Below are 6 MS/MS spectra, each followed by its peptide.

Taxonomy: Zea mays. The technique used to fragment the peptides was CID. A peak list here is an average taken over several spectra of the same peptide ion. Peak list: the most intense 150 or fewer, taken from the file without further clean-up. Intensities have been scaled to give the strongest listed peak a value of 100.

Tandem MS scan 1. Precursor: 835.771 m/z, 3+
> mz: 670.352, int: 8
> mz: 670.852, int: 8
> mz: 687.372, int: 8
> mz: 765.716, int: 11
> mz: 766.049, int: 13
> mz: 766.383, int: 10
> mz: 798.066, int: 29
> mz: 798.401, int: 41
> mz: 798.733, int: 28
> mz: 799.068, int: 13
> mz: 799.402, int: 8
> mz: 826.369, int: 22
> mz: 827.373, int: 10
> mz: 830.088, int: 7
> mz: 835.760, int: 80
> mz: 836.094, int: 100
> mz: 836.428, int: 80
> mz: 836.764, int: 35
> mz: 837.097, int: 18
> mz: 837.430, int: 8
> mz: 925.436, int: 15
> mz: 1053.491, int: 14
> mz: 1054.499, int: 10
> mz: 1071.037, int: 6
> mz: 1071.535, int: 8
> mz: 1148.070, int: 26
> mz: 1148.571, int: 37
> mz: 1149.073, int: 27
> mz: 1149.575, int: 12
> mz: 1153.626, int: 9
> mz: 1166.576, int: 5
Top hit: LPPGPPGAPVVGNWLQVGDDLNHR
Reliability: fairly high
Molecular formula: C113H173N33O32 | Calculated mass: 2504.2924 Da | Share of listed intensity explained: 93% | Stretches of unproven order: P3-G4, P5-A8, P9-N13, G18-R24
Identified fragments: 826.369: y7 | 925.436: y8 | 1053.491: y9 | 1166.576: y10 | 1071.037: y20++ | 1148.070: y22++ | 765.716: y22+++ | 798.066: y23+++ | 687.372: b8 | 1153.626: b13 | 830.088: parent-NH3+++ | 835.760: parent+++ | 766.049: y22+++ M+1 | 766.383: y22+++ M+2 | 798.401: y23+++ M+1 | 798.733: y23+++ M+2 | 799.068: y23+++ M+3 | 827.373: y7 M+1 | 836.094: parent+++ M+1 | 836.428: parent+++ M+2 | 836.764: parent+++ M+3 | 1054.499: y9 M+1 | 1071.535: y20++ M+1 | 1148.571: y22++ M+1 | 1149.073: y22++ M+2 | 1149.575: y22++ M+3

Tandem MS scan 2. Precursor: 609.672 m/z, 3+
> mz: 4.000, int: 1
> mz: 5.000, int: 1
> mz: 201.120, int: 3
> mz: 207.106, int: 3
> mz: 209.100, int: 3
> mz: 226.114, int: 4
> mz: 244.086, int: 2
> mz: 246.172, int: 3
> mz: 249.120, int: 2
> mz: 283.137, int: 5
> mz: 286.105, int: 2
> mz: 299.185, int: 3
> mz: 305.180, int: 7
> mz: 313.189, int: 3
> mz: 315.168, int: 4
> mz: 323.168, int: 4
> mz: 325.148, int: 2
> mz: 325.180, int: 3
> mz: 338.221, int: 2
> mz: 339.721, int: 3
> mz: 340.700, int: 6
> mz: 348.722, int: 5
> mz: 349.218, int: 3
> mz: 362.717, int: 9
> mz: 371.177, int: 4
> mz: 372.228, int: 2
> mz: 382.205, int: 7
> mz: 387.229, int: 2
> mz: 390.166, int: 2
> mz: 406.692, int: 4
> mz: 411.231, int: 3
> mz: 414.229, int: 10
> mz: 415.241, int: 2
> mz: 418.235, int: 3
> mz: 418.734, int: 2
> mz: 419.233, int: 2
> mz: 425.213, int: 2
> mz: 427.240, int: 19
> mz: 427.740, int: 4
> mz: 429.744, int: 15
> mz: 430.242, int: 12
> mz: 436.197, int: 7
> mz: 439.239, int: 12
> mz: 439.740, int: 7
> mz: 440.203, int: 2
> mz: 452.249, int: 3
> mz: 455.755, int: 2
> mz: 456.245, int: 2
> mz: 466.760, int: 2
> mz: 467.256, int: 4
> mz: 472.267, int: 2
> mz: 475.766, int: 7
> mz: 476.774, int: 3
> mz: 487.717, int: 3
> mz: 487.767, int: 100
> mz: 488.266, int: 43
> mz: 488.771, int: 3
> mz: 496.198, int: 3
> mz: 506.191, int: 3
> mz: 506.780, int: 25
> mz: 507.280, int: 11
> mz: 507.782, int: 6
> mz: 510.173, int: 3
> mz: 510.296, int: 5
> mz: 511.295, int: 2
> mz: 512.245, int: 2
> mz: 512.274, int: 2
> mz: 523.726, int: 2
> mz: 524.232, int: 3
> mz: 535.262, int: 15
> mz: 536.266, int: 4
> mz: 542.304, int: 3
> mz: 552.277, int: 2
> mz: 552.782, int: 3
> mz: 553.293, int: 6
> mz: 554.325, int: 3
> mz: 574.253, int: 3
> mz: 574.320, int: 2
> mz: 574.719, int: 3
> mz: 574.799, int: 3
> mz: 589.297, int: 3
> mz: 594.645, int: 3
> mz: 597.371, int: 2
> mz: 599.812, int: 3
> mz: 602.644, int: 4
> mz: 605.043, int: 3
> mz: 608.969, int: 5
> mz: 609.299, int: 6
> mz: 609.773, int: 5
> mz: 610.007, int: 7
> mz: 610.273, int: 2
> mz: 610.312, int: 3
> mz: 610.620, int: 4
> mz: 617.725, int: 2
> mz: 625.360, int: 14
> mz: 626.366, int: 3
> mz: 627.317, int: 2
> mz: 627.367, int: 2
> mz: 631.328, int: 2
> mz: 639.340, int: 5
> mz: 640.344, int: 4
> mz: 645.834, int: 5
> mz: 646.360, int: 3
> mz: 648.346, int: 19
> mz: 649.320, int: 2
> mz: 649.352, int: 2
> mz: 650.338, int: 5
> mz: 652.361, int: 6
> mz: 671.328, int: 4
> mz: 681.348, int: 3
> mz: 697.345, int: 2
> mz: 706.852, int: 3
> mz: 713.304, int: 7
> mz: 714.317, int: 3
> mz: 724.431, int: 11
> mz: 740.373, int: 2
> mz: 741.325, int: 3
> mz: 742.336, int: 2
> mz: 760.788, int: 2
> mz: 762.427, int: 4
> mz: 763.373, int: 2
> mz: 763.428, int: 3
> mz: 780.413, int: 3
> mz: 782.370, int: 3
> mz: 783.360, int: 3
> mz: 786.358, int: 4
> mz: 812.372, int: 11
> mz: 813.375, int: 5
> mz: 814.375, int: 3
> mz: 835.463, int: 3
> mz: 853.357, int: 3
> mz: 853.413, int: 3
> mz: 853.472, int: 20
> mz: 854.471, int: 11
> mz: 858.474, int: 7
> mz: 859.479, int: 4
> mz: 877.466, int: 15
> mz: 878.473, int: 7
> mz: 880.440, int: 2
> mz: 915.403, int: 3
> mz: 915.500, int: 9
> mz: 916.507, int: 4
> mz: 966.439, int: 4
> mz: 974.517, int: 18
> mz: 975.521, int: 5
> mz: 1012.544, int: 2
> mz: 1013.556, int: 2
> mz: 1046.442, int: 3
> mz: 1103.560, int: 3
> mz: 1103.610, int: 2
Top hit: LTKPNAVEPPQVTFSAK
Reliability: high
Molecular formula: C83H135N21O25 | Calculated mass: 1825.9938 Da | Share of listed intensity explained: 48% | Stretches of unproven order: L1-N5, S15-K17
Identified fragments: 305.180: y3 | 452.249: y4 | 553.293: y5 | 652.361: y6 | 780.413: y7 | 877.466: y8 | 439.239: y8++ | 974.517: y9 | 487.767: y9++ | 1103.560: y10 | 552.277: y10++ | 554.325: b5 | 625.360: b6 | 313.189: b6++ | 724.431: b7 | 362.717: b7++ | 853.472: b8 | 427.240: b8++ | 475.766: b9++ | 201.120: y2-NH3 | 382.205: y7-NH3++ | 835.463: b8-H2O | 418.235: b8-H2O++ | 466.760: b9-H2O++ | 467.256: b9-NH3++ | 597.371: a6 | 226.114: internal-PQ | 249.120: internal-TF | 283.137: internal-PNA | 323.168: internal-PPQ | 325.180: internal-PQV | 411.231: internal-KPNA | 418.734: b8-H2O++ M+1 | 419.233: b8-H2O++ M+2 | 427.740: b8++ M+1 | 439.740: y8++ M+1 | 488.266: y9++ M+1 | 488.771: y9++ M+2 | 626.366: b6 M+1 | 627.367: b6 M+2 | 854.471: b8 M+1 | 878.473: y8 M+1 | 975.521: y9 M+1

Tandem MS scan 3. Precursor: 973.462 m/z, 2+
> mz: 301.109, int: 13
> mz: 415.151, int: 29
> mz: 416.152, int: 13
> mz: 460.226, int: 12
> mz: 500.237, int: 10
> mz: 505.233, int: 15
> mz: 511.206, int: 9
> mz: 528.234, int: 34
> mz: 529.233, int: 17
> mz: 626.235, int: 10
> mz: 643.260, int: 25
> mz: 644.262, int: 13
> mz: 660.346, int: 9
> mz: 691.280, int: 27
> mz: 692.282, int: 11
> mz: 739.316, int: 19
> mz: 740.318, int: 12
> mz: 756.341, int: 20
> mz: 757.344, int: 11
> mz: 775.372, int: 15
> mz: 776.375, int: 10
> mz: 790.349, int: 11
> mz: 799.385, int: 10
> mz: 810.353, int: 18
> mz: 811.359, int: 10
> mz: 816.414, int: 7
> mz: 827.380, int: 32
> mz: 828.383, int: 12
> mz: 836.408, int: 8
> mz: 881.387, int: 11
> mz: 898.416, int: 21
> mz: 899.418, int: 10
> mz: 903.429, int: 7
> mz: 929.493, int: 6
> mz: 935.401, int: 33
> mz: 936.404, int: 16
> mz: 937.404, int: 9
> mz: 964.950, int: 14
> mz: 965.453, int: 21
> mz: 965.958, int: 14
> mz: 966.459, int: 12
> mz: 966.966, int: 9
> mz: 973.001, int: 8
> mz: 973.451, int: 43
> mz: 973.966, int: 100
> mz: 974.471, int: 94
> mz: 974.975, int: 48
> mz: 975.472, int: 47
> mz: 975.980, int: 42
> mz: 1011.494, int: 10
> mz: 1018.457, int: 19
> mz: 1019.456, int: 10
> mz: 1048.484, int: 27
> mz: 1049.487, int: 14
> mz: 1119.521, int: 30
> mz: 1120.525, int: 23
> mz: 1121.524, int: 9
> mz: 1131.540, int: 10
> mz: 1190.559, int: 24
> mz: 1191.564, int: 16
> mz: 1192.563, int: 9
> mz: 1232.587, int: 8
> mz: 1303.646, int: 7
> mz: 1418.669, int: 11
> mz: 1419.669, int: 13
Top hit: NDANIDLAALC(cam)DSITDPK
Reliability: high
Molecular formula: C80H132N22O32S | Calculated mass: 1944.9099 Da | Share of listed intensity explained: 55% | Stretches of unproven order: N1-A3, S13-K18
Identified fragments: 660.346: y6 | 775.372: y7 | 935.401: y8 | 1048.484: y9 | 1119.521: y10 | 1190.559: y11 | 1303.646: y12 | 1418.669: y13 | 301.109: b3 | 415.151: b4 | 528.234: b5 | 643.260: b6 | 756.341: b7 | 827.380: b8 | 898.416: b9 | 1011.494: b10 | 511.206: b5-NH3 | 626.235: b6-NH3 | 739.316: b7-NH3 | 810.353: b8-NH3 | 881.387: b9-NH3 | 500.237: a5 | 799.385: a8 | 973.451: parent++ | 416.152: b4 M+1 | 529.233: b5 M+1 | 644.262: b6 M+1 | 740.318: b7-NH3 M+1 | 757.344: b7 M+1 | 776.375: y7 M+1 | 811.359: b8-NH3 M+1 | 828.383: b8 M+1 | 899.418: b9 M+1 | 936.404: y8 M+1 | 937.404: y8 M+2 | 1049.487: y9 M+1 | 1120.525: y10 M+1 | 1121.524: y10 M+2 | 1191.564: y11 M+1 | 1192.563: y11 M+2 | 1419.669: y13 M+1

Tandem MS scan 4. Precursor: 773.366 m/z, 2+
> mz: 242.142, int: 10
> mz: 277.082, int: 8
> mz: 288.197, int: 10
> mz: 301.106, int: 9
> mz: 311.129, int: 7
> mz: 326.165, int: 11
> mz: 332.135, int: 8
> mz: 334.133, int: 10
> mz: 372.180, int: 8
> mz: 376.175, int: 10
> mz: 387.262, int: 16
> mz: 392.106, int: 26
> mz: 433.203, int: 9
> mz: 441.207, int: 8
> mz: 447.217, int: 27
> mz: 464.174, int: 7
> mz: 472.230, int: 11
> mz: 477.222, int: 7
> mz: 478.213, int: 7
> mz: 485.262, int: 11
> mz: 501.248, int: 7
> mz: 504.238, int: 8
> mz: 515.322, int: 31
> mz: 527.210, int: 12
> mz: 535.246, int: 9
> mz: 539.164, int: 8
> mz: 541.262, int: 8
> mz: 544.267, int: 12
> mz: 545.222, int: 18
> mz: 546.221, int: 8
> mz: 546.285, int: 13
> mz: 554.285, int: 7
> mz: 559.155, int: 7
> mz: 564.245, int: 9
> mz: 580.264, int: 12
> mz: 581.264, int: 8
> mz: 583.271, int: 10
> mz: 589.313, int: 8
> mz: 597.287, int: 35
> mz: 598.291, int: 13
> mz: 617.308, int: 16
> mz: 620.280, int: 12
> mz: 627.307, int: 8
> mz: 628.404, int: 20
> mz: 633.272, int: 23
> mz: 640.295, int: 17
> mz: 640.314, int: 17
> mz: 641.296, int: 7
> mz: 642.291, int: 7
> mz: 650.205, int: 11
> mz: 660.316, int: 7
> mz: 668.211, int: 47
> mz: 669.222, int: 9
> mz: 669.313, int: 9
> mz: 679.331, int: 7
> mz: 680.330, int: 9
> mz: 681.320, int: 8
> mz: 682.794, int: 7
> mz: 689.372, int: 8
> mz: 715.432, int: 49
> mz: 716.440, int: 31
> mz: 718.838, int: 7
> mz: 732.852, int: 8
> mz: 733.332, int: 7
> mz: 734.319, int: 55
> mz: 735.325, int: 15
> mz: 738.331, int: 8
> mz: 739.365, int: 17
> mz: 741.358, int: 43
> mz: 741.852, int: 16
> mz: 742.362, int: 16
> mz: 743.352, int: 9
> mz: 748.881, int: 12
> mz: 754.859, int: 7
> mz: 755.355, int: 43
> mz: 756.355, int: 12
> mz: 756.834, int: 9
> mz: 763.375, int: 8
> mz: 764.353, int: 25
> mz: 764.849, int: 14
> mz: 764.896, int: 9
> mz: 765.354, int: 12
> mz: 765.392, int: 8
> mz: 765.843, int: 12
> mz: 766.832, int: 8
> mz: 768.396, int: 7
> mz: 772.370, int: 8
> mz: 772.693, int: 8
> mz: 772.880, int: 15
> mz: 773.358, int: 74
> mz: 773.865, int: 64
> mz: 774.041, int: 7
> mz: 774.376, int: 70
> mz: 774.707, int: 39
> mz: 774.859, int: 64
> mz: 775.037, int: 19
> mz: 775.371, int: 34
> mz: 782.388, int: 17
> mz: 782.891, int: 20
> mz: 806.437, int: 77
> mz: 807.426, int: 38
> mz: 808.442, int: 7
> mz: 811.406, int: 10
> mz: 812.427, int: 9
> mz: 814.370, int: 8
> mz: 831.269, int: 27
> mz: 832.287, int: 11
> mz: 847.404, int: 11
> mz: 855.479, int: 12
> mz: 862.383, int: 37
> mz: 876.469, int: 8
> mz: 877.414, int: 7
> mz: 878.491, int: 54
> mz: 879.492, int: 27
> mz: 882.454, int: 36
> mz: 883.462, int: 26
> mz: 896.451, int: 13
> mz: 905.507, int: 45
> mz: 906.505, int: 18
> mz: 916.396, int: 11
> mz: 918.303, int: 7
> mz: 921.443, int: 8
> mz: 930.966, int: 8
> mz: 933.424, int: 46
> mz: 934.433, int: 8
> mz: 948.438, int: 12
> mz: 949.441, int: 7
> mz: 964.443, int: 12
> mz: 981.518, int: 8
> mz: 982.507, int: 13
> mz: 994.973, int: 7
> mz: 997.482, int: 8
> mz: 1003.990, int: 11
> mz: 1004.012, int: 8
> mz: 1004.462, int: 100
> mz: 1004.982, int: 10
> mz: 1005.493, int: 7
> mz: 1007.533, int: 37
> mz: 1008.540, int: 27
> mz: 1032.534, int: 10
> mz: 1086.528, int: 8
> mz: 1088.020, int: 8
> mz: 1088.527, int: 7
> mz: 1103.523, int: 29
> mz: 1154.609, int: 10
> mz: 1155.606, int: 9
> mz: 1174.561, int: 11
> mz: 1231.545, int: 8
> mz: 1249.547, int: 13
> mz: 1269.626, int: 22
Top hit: M(ox)EDFEYSLQVLR
Reliability: high
Molecular formula: C68H104N16O23S | Calculated mass: 1544.7181 Da | Share of listed intensity explained: 33% | Stretches of unproven order: M1-E2, L11-R12
Identified fragments: 288.197: y2 | 387.262: y3 | 515.322: y4 | 628.404: y5 | 715.432: y6 | 878.491: y7 | 1007.533: y8 | 1154.609: y9 | 1269.626: y10 | 277.082: b2 | 392.106: b3 | 539.164: b4 | 668.211: b5 | 831.269: b6 | 918.303: b7 | 650.205: b5-H2O | 741.358: parent-CH4SO++ | 764.353: parent-H2O++ | 773.358: parent++ | 527.210: internal-FEYS | 669.222: b5 M+1 | 716.440: y6 M+1 | 741.852: parent-CH4SO++ M+1 | 742.362: parent-CH4SO++ M+2 | 764.849: parent-H2O++ M+1 | 765.354: parent-H2O++ M+2 | 765.843: parent-H2O++ M+3 | 773.865: parent++ M+1 | 774.376: parent++ M+2 | 879.492: y7 M+1 | 1008.540: y8 M+1 | 1155.606: y9 M+1

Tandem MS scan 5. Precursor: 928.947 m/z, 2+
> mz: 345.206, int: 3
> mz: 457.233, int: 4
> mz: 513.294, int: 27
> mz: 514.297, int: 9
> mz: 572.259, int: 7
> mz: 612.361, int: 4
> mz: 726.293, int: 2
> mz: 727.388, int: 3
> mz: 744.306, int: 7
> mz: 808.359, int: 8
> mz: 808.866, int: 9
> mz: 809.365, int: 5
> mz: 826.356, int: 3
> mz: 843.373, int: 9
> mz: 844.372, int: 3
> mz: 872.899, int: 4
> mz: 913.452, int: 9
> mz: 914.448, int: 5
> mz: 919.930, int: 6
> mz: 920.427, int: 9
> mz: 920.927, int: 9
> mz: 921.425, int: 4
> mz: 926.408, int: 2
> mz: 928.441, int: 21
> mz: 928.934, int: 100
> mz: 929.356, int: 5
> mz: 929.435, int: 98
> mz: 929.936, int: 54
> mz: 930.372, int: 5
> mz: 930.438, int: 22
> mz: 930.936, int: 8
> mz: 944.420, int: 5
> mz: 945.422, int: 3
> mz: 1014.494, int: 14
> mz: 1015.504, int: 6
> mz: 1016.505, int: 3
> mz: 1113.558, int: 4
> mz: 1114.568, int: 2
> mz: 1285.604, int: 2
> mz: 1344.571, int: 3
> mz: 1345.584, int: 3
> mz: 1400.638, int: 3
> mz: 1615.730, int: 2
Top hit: LQSQDGDVTGEDVPATPK
Reliability: high
Molecular formula: C77H125N21O32 | Calculated mass: 1855.8800 Da | Share of listed intensity explained: 92% | Stretches of unproven order: L1-Q2, S3-Q4, G6-D7, G10-E11, P14-A15, T16-K18
Identified fragments: 345.206: y3 | 513.294: y5 | 612.361: y6 | 727.388: y7 | 913.452: y9 | 1014.494: y10 | 1113.558: y11 | 1285.604: y13 | 1400.638: y14 | 1615.730: y16 | 808.359: y16++ | 457.233: b4 | 572.259: b5 | 744.306: b7 | 843.373: b8 | 944.420: b9 | 1344.571: b13 | 726.293: b7-H2O | 826.356: b8-NH3 | 926.408: b9-H2O | 919.930: parent-H2O++ | 920.427: parent-NH3++ | 928.934: parent++ | 514.297: y5 M+1 | 808.866: y16++ M+1 | 809.365: y16++ M+2 | 844.372: b8 M+1 | 914.448: y9 M+1 | 920.927: parent-NH3++ M+1 | 921.425: parent-NH3++ M+2 | 929.435: parent++ M+1 | 929.936: parent++ M+2 | 930.438: parent++ M+3 | 945.422: b9 M+1 | 1015.504: y10 M+1 | 1016.505: y10 M+2 | 1114.568: y11 M+1 | 1345.584: b13 M+1

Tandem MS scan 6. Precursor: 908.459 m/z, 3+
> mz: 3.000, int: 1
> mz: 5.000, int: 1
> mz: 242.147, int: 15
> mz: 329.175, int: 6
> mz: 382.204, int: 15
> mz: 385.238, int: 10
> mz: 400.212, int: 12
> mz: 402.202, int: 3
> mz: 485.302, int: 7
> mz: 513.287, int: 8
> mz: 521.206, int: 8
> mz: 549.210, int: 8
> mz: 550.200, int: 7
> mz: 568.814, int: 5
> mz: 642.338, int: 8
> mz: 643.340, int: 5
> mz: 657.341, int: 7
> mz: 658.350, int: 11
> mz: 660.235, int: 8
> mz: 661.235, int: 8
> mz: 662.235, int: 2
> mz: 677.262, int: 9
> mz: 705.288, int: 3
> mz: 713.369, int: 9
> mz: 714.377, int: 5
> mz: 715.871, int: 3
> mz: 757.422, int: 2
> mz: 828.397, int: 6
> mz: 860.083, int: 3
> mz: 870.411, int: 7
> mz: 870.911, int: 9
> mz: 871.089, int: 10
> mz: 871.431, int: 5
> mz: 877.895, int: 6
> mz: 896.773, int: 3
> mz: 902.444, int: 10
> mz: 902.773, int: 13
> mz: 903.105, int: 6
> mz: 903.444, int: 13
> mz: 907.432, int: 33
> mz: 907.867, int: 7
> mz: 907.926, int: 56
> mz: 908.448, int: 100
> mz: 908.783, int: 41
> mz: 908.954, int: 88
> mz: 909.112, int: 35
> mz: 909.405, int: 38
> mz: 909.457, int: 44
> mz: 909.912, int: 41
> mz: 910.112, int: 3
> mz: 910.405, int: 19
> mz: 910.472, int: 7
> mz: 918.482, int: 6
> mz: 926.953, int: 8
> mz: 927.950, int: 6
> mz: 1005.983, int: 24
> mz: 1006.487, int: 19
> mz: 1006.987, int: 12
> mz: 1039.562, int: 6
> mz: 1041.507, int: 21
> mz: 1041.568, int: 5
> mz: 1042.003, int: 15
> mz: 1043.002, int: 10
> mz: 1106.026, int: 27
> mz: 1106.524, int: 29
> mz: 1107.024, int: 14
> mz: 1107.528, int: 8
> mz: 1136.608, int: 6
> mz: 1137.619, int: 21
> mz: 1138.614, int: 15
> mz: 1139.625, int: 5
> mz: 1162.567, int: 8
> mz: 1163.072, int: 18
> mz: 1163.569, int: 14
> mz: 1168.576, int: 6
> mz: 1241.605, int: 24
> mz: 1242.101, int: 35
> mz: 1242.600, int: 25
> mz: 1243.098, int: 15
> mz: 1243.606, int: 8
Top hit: LQSALEASALDIEDVSYQHAGHAAVK
Reliability: fairly high
Molecular formula: C118H187N33O41 | Calculated mass: 2722.3562 Da | Share of listed intensity explained: 57% | Stretches of unproven order: L1-Q2, S8-A9, D11-V15, S16-Y17, Q18-K26
Identified fragments: 918.482: y9 | 1168.576: y11 | 870.411: y16++ | 926.953: y17++ | 1005.983: y19++ | 1041.507: y20++ | 1106.026: y21++ | 1162.567: y22++ | 1241.605: y24++ | 242.147: b2 | 329.175: b3 | 400.212: b4 | 642.338: b6 | 713.369: b7 | 382.204: b4-H2O | 902.444: parent-H2O+++ | 908.448: parent+++ | 643.340: b6 M+1 | 714.377: b7 M+1 | 870.911: y16++ M+1 | 902.773: parent-H2O+++ M+1 | 903.105: parent-H2O+++ M+2 | 903.444: parent-H2O+++ M+3 | 908.783: parent+++ M+1 | 909.112: parent+++ M+2 | 909.457: parent+++ M+3 | 1006.487: y19++ M+1 | 1006.987: y19++ M+2 | 1042.003: y20++ M+1 | 1106.524: y21++ M+1 | 1107.024: y21++ M+2 | 1107.528: y21++ M+3 | 1163.072: y22++ M+1 | 1163.569: y22++ M+2 | 1242.101: y24++ M+1 | 1242.600: y24++ M+2 | 1243.098: y24++ M+3